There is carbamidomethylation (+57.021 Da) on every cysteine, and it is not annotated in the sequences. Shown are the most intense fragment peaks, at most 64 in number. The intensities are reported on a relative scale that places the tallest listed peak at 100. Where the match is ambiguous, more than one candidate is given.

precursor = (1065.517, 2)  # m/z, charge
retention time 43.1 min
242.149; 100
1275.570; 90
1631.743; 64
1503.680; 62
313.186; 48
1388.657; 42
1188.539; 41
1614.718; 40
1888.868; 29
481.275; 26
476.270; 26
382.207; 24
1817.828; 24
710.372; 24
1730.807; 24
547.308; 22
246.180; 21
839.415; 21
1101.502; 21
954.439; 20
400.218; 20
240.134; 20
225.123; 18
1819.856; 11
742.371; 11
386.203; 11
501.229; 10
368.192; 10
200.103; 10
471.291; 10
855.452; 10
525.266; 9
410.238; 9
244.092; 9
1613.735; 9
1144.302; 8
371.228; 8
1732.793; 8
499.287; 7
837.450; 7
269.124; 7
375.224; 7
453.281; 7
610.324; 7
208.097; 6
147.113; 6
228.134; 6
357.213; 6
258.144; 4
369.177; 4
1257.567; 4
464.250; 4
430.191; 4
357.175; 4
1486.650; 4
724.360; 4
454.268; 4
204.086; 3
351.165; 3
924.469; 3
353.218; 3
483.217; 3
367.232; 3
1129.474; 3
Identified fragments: 147.113 -> y1 | 246.180 -> y2 | 375.224 -> y3 | 476.270 -> y4 | 547.308 -> y5 | 710.372 -> y6 | 839.415 -> y7 | 954.439 -> y8 | 1101.502 -> y9 | 1188.539 -> y10 | 1275.570 -> y11 | 1388.657 -> y12 | 1503.680 -> y13 | 1631.743 -> y14 | 1730.807 -> y15 | 1817.828 -> y16 | 1888.868 -> y17 | 242.149 -> b2 | 313.186 -> b3 | 400.218 -> b4 | 499.287 -> b5 | 742.371 -> b7 | 855.452 -> b8 | 357.213 -> y3-H2O | 1257.567 -> y11-H2O | 1486.650 -> y13-NH3 | 1613.735 -> y14-H2O | 1614.718 -> y14-NH3 | 225.123 -> b2-NH3 | 382.207 -> b4-H2O | 481.275 -> b5-H2O | 610.324 -> b6-NH3 | 724.360 -> b7-H2O | 837.450 -> b8-H2O | 924.469 -> b9-H2O | 471.291 -> a5 | 200.103 -> int QA | 228.134 -> int VQ | 240.134 -> int ASV-H2O | 244.092 -> int QD | 258.144 -> int ASV | 357.175 -> int QDL | 386.203 -> int QASV | 430.191 -> int SVQD
Shortlist: {"LQASVQDLSSFDEYATEVK": "near certain"}
Calculated monoisotopic mass: 2129.0164 Da
Matched intensity: 88%
Backbone bonds with an ion: 17 of 18
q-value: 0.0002
Residues the ladder does not order: L1-Q2

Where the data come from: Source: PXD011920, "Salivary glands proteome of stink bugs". Conditions of this sample: material: salivary glands (mature females); extract: soluble protein, trypsin digest. The sample was digested using trypsin. Instrument | Q Exactive Plus.